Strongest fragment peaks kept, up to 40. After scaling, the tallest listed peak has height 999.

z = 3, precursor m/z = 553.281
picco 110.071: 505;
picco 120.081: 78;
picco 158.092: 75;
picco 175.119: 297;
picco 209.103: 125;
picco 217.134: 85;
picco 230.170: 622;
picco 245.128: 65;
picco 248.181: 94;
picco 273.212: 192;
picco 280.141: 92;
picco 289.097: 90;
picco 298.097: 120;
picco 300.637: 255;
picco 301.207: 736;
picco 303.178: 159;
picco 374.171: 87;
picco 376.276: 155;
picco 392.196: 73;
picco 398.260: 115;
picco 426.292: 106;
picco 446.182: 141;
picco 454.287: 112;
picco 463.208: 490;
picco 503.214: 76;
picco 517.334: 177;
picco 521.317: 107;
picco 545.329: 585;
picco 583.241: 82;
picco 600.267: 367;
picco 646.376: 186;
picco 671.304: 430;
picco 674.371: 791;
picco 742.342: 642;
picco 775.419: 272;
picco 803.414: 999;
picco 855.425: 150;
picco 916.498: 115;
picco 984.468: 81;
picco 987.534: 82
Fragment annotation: 803.414 is b5+, 674.371 is b4+, 301.207 is b1+, 742.342 is y7+, 230.170 is whole tag, 545.329 is b3+, 110.071 is H immonium, 463.208 is y4+, 671.304 is y6+, 600.267 is y5+, 175.119 is y1+, 775.419 is a5+, 300.637 is y5++, 273.212 is a1+, 646.376 is a4+, 517.334 is a3+, 303.178 is y3+, 855.425 is y8+, 446.182 is y4-NH3+, 209.103 is internal AH, 298.097 is internal HC[+57.0215], 398.260 is b2+, 916.498 is b6+, 280.141 is internal AAH, 289.097 is internal C[+57.0215]GA, 374.171 is internal PFE, 217.134 is internal PF-CO, 987.534 is b7+, 583.241 is y5-NH3+, 984.468 is y9+, 120.081 is F immonium, 503.214 is internal PFEE, 158.092 is y1-NH3+, 245.128 is internal PF
Candidate: [+229.1629]-APFEEIAAHC[+57.0215]GAR - high, 99%
Chemical formula: C69[13C]4H113N20[15N]O21S; Share of listed intensity explained: 94%; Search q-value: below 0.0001; Protein: Protein EFR3 homolog B (Efr3b, Q6ZQ18); Precursor neutral mass: 1656.821 Da; Order not shown by the fragments: G11-A12

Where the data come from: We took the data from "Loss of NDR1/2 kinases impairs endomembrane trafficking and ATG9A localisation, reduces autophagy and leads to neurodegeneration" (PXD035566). organism=Mus musculus. Conditions of this sample: strain: C57BL/6J background; material: hippocampus; time: postnatal day 20; extract: total proteome (phospho-enrichment flow-through), high-pH reversed-phase fraction; tmt mix: 5 control and 5 Ndr1/2 double knockout hippocampi; fraction: high-pH fraction 4. Cleaved with trypsin. Instrument: Orbitrap Eclipse; fragmentation: HCD.